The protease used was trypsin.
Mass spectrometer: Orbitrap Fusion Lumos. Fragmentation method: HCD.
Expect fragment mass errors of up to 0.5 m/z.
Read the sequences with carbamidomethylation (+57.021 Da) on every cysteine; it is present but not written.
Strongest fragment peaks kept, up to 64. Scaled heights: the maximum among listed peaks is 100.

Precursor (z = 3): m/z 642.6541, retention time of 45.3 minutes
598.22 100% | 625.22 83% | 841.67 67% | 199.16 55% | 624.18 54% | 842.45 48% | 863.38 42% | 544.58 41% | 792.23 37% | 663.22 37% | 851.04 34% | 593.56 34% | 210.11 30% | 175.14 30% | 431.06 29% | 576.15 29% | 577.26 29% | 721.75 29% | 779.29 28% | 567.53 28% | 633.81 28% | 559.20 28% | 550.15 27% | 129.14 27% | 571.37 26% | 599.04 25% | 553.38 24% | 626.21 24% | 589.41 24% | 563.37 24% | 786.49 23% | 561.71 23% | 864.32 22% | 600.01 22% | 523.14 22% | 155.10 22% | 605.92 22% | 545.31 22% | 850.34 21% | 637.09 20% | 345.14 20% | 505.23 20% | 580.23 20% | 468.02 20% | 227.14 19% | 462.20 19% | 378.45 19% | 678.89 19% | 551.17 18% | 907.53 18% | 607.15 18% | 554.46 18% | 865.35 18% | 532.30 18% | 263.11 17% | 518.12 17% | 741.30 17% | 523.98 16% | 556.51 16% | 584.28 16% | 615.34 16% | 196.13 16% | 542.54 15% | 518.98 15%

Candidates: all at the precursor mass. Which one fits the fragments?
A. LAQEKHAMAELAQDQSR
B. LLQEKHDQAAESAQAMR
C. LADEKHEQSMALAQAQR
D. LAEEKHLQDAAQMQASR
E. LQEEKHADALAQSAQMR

B, peptide LLQEKHDQAAESAQAMR.

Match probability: 0.99
Marked peaks: 175.14 y1, 199.16 a2, 227.14 b2, 468.02 y9++, 505.23 y4, 576.15 y5, 589.41 y11++, 663.22 y6, 721.75 y13++, 786.49 y14++, 792.23 y7, 850.34 y15++, 863.38 y8